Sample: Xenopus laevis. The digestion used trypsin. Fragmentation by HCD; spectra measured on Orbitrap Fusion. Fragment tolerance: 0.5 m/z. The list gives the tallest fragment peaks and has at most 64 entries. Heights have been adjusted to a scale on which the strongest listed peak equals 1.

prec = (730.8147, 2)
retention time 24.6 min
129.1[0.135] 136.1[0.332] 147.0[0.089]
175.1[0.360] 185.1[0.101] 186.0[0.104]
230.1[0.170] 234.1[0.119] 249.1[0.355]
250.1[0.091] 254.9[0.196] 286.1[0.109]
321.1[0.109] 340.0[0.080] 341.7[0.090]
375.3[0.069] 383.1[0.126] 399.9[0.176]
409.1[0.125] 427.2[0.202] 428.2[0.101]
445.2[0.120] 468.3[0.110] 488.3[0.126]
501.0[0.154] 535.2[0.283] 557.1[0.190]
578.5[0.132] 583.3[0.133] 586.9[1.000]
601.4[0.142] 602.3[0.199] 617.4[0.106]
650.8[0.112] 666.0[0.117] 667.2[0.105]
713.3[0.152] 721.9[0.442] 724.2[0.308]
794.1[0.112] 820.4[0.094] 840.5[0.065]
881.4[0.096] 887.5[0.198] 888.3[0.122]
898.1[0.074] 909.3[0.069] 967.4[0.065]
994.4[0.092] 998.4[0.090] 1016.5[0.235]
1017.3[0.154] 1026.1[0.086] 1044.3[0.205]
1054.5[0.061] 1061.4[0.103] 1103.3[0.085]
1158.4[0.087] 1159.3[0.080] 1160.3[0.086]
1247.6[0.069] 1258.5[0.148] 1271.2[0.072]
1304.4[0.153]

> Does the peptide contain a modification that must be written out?
Yes. Mods: acetylation on the N-terminus.

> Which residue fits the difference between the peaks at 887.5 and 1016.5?
Subtraction gives 129.0, which matches the residue mass of glutamate (E) (129.0).

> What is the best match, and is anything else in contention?
(+42.01)-MDREYGSYNQR - almost certain

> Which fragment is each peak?
Imm-Y at 136.1, y1 at 175.1, y2-NH3 at 286.1, b3-H2O at 427.2, b3 at 445.2, b4-NH3 at 557.1, y9²⁺ at 586.9, p-H2O²⁺ at 721.9, y6 at 724.2, b6 at 794.1, b7 at 881.4, y7 at 887.5, y7 isotope at 888.3, y8-H2O at 998.4, y8 at 1016.5, y8 isotope at 1017.3, b8 at 1044.3, b9 at 1158.4, b9 isotope at 1159.3

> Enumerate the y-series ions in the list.
y1, y6, y7, y8 and y9.